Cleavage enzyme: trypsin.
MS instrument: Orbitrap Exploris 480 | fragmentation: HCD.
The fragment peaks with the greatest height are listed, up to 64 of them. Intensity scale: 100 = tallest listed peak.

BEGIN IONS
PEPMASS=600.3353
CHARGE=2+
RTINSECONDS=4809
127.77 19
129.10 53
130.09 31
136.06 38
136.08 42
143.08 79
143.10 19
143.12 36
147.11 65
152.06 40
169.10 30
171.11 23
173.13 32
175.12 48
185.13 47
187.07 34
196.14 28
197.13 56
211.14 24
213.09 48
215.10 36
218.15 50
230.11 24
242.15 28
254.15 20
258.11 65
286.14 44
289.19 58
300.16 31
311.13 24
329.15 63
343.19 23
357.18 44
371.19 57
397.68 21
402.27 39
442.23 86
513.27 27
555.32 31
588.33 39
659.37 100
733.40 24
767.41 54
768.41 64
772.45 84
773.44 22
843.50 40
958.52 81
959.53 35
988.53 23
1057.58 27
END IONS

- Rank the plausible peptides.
  AAVDAIAADLAAK - secure, 99%

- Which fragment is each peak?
  129.10 is y1-H2O | 130.09 is y1-NH3 | 143.08 is b2 | 147.11 is y1 | 218.15 is y2 | 242.15 is b3 | 258.11 is internal AAD | 286.14 is internal AVD | 289.19 is y3 | 357.18 is b4 | 371.19 is internal DAIA | 402.27 is y4 | 588.33 is y6 | 659.37 is y7 | 772.45 is y8 | 843.50 is y9 | 958.52 is y10 | 1057.58 is y11

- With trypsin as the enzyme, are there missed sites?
  Missed sites: 0.